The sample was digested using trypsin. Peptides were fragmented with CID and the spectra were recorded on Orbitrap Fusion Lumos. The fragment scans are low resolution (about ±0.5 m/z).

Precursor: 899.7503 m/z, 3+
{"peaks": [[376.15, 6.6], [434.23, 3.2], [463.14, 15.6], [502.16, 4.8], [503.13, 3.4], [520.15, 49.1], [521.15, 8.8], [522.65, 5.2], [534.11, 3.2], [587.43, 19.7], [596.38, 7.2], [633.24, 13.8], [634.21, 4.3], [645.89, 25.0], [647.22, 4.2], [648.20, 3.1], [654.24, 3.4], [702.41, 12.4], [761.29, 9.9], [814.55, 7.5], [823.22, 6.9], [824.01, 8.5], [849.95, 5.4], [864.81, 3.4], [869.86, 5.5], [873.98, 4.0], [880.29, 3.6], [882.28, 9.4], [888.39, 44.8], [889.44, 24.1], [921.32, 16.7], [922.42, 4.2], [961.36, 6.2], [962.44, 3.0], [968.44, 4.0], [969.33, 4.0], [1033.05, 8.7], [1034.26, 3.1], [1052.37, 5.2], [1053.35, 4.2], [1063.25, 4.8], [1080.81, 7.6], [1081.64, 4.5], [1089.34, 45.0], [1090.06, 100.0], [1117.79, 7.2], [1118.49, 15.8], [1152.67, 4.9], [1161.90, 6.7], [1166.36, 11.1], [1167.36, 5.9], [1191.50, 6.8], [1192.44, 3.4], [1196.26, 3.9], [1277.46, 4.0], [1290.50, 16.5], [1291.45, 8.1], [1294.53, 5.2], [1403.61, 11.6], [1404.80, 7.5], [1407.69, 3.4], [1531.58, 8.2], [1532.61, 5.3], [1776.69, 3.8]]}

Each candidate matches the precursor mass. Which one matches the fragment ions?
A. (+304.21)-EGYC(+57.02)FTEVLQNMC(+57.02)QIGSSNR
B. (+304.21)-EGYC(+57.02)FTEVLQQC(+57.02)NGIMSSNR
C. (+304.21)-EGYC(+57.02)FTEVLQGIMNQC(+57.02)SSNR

Final answer: A, (+304.21)-EGYC(+57.02)FTEVLQNMC(+57.02)QIGSSNR.

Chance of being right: 99%
Identified fragments: [(376.15, "y_3"), (463.14, "y_4"), (520.15, "y_5"), (633.24, "y_6"), (761.29, "y_7"), (921.32, "y_8"), (1052.37, "y_9"), (1166.36, "y_10"), (1294.53, "y_11"), (1407.69, "y_12"), (434.23, "b_1"), (654.24, "b_3"), (961.36, "b_5"), (1191.50, "b_7"), (1290.50, "b_8"), (645.89, "b_8++"), (1403.61, "b_9"), (702.41, "b_9++"), (1531.58, "b_10"), (823.22, "b_11++"), (1776.69, "b_12"), (1033.05, "b_14++"), (1089.34, "b_15++"), (1118.49, "b_16++"), (502.16, "y_5-H2O"), (1277.46, "y_11-NH3"), (521.15, "y_5 M+1"), (634.21, "y_6 M+1"), (922.42, "y_8 M+1"), (962.44, "b_5 M+1"), (1053.35, "y_9 M+1"), (1167.36, "y_10 M+1"), (1192.44, "b_7 M+1"), (1291.45, "b_8 M+1"), (1404.80, "b_9 M+1"), (1532.61, "b_10 M+1")]